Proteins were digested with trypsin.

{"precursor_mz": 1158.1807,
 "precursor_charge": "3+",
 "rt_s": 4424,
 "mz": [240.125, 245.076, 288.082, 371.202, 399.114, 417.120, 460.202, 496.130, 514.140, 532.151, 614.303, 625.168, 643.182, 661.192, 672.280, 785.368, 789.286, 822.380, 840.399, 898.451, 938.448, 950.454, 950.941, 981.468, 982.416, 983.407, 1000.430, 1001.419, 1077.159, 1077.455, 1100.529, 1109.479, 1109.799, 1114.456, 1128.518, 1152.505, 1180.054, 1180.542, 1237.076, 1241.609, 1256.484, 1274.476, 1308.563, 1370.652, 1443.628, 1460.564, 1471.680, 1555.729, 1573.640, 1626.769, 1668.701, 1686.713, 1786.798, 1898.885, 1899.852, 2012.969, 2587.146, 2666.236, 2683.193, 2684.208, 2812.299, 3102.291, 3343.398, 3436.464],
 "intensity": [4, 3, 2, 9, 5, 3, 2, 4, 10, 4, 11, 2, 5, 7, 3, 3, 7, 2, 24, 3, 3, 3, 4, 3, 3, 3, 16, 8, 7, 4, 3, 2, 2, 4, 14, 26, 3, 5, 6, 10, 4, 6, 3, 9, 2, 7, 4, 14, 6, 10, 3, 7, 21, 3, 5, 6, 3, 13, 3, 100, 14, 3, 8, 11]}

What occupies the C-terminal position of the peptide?
It is lysine (K).

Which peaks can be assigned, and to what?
{"371.202": "y3", "614.303": "y5", "840.399": "y7", "1000.430": "y8", "1128.518": "y9", "1241.609": "y10", "1370.652": "y11", "1555.729": "y13", "1626.769": "y14", "1786.798": "y15", "1899.852": "y16", "950.454": "y16²⁺", "2012.969": "y17", "1180.054": "y19²⁺", "2587.146": "y21", "2684.208": "y22", "2812.299": "y23", "245.076": "b2", "417.120": "b4", "532.151": "b5", "661.192": "b6", "789.286": "b7", "1114.456": "b10", "1274.476": "b11", "1460.564": "b12", "1573.640": "b13", "1686.713": "b14", "3102.291": "b26", "822.380": "y7-H2O", "982.416": "y8-H2O", "983.407": "y8-NH3", "2666.236": "y22-H2O", "399.114": "b4-H2O", "514.140": "b5-H2O", "643.182": "b6-H2O", "1256.484": "b11-H2O", "1668.701": "b14-H2O", "1308.563": "b22-NH3²⁺", "1152.505": "prec-NH3³⁺", "288.082": "int DGD", "460.202": "int IC(cam)W", "672.280": "int PDIC(cam)W", "785.368": "int PDIC(cam)WL"}

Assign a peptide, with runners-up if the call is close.
EDGDDEKPDIC(cam)WLLC(cam)AGQELKC(cam)PEGWHSK
Confidence in the match: 99%